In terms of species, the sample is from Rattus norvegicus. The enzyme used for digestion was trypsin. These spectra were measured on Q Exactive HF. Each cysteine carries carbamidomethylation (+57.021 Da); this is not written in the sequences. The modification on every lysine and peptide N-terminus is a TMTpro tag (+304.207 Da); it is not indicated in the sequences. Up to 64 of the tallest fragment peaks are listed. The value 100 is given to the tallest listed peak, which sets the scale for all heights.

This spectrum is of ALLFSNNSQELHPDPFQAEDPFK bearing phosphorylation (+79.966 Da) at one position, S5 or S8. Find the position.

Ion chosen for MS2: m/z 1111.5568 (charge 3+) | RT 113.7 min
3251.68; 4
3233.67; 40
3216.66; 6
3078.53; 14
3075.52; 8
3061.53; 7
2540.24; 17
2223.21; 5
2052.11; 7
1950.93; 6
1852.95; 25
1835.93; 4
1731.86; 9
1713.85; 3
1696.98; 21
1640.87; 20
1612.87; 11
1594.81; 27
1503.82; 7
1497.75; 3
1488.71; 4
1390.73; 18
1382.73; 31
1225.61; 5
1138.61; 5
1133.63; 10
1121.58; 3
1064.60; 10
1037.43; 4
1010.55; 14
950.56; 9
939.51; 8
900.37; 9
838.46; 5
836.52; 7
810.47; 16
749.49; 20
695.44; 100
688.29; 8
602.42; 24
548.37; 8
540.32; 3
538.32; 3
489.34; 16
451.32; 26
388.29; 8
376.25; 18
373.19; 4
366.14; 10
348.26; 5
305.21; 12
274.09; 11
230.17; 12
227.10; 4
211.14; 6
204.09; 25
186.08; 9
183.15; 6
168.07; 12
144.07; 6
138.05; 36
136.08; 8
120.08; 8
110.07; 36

A modification at S8 accounts for b5 at 836.52, b6 at 950.56 and b7 at 1064.60, whereas one at S5 does not. Answer: S8 (ALLFSNNS(+79.97)QELHPDPFQAEDPFK).

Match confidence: secure
Ions assigned: y3 at 695.44 | H immonium at 110.07 | y9 at 1382.73 | y11 at 1594.81 | y1 at 451.32 | b14-H3PO4 at 1852.95 | b3 at 602.42 | b12-H3PO4 at 1640.87 | b4 at 749.49 | b1 at 376.25 | b10-H3PO4 at 1390.73 | b20-H3PO4 at 2540.24 | b2 at 489.34 | y4 at 810.47 | y6 at 1010.55 | cleaved tag at 305.21 | b8-H3PO4 at 1133.63 | b7 at 1064.60 | y12 at 1731.86 | b6 at 950.56 | F immonium at 120.08 | int PFQAED at 688.29 | y5 at 939.51 | b11-H3PO4 at 1503.82 | b5 at 836.52 | b14 at 1950.93 | y7 at 1138.61 | a1 at 348.26 | b10 at 1488.71 | int PFQ at 373.19 | y7-NH3 at 1121.58 | y10 at 1497.75 | y12-H2O at 1713.85